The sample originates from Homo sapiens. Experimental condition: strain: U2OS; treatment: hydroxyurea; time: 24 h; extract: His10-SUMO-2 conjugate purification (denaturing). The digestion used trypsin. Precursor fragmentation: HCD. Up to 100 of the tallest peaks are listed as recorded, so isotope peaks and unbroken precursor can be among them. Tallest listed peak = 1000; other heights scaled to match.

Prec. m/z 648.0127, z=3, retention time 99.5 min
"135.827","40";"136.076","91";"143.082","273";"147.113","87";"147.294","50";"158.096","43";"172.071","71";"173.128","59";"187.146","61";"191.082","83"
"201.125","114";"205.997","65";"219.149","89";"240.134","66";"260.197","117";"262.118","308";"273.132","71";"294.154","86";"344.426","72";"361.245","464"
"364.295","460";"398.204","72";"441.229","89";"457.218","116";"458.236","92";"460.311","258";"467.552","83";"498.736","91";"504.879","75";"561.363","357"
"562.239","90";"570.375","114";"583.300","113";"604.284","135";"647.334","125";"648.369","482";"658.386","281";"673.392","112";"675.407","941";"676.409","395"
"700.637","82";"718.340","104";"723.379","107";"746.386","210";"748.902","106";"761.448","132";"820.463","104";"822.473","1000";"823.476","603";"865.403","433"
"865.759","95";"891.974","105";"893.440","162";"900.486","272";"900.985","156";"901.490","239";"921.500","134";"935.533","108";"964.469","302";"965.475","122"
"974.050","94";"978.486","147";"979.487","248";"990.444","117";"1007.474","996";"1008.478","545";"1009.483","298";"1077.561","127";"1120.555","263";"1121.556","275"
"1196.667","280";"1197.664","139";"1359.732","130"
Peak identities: imm. Y at 136.076 | b1 at 143.082 | y1 at 147.113 | internal-TV-CO at 173.128 | internal-TV at 201.125 | y2 at 260.197 | internal-FN at 262.118 | y3 at 361.245 | internal-FGVH at 441.229 | internal-GVHY at 457.218 | y4 at 460.311 | y5 at 561.363 | internal-HYFN at 562.239 | b5 at 583.300 | y6-NH3 at 658.386 | y6 at 675.407 | y6 isotope at 676.409 | y12++ at 748.902 | y7 at 822.473 | y7 isotope at 823.476 | y15-NH3++ at 891.974 | b7 at 893.440 | y15++ at 900.486 | y15++ isotope at 900.985 | y15++ 2nd isotope at 901.490 | b8-NH3 at 990.444 | b8 at 1007.474 | b8 isotope at 1008.478 | b8 2nd isotope at 1009.483 | b9 at 1120.555 | b9 isotope at 1121.556 | y10 at 1196.667 | y10 isotope at 1197.664 | y11 at 1359.732
Peptide: (+43.01)-VFGVHYFNIFNTVTLK - 99%
Mods: carbamylation on the N-terminus | Error: +0.7 ppm | Explained intensity: 65% | Cleavages seen: 13 of 15 | Measured neutral mass: 1941.016 Da | Order taken from the database: F2-V4